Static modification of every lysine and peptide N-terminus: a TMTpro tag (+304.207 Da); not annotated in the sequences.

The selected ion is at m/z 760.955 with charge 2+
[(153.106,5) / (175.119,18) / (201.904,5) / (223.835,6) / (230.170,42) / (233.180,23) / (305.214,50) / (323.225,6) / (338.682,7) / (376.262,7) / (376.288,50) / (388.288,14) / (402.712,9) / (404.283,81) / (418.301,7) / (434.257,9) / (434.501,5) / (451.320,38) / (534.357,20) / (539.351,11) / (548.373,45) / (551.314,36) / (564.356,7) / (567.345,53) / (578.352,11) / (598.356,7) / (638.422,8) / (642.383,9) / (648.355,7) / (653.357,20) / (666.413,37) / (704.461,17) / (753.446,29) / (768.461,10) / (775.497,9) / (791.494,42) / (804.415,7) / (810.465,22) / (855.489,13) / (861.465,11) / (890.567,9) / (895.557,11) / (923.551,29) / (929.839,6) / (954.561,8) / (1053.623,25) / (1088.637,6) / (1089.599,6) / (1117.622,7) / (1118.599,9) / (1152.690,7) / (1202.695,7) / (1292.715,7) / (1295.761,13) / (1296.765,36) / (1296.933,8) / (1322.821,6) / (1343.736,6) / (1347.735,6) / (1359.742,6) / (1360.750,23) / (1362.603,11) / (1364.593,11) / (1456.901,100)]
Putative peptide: VYVSGLM(+15.99)K - 0.99
Chemical formula: C57[13C]14H119N11[15N]4O18S
Cleavages seen: 7 of 7
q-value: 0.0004
Species: Mus musculus
Precursor neutral mass: 1519.895 Da
Order not shown by the fragments: none
Matched peaks: b1+ at 404.283, b2+ at 567.345, cleaved tag at 305.214, a1+ at 376.288, y5-CH4SO+ at 791.494, y1+ at 451.320, b3+ at 666.413, b6+ at 923.551, b4+ at 753.446, y7-CH4SO+ at 1053.623, b5+ at 810.465, y2-CH4SO+ at 534.357, y4-CH4SO+ at 704.461, y5+ at 855.489, a2+ at 539.351, a6+ at 895.557, y4+ at 768.461, y6-CH4SO+ at 890.567, a3+ at 638.422, y6+ at 954.561, y2+ at 598.356, y7+ at 1117.622

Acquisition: The biological source of the sample is Mus musculus. Conditions of this sample: strain: C57BL/6J; genotype: wild type; mixed in run: ages 6, 15, 24 and 30 months. Digested with trypsin. What were the spectra measured on? Orbitrap Fusion Lumos.